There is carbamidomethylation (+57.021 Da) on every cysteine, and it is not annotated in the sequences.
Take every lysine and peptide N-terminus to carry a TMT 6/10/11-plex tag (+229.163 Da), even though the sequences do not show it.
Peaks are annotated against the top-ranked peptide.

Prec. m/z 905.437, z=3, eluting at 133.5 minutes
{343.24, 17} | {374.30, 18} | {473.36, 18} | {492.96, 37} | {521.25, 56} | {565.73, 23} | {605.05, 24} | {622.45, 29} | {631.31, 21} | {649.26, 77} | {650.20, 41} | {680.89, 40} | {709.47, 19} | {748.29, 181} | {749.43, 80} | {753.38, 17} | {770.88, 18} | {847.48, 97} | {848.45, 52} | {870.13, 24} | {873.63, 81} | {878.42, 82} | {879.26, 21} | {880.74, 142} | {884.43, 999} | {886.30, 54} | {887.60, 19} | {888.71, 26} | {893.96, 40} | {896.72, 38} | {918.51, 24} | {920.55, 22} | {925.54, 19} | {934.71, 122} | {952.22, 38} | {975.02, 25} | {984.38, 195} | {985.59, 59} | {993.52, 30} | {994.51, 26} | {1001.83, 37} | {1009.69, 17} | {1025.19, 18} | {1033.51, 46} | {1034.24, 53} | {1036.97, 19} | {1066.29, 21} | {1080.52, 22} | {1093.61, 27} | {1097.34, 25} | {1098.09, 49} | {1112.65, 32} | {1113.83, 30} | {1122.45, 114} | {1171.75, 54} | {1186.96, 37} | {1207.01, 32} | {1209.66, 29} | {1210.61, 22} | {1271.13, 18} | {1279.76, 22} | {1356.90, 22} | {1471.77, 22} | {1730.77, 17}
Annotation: [(521.25, "y4"), (649.26, "y5 +Q"), (748.29, "y6 +V"), (847.48, "y7 +V"), (492.96, "y8^2 +H"), (1112.65, "y9 +Q"), (622.45, "y10^2 +M"), (343.24, "b1 +I"), (993.52, "b7"), (1080.52, "b8 +S"), (1209.66, "b9 +E"), (1471.77, "b11 +M[Oxidation]D"), (1730.77, "b13 +MQ"), (934.71, "b14^2 +H"), (1033.51, "b16^2 +VV"), (631.31, "y5-18"), (984.38, "y8 or b15^2"), (650.20, "y5+i"), (749.43, "y6+i"), (848.45, "y7+i"), (1210.61, "b9+i")]
ID: ISMGFDLSEM[Oxidation]DMQHVVQFAQR
Confidence: 0.98
Could also be: nothing close
PTMs: oxidation on M10
Explained intensity: 33%
Species: Paratrimastix pyriformis
Precursor neutral mass: 2713.289 Da

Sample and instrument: Species: Paratrimastix pyriformis. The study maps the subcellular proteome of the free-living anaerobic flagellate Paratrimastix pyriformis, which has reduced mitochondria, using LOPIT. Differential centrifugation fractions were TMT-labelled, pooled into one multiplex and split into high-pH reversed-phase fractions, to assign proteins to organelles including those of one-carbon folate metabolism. enzyme=trypsin. Measured on Orbitrap Fusion (CID). The fragment scans are low resolution (about ±0.5 m/z).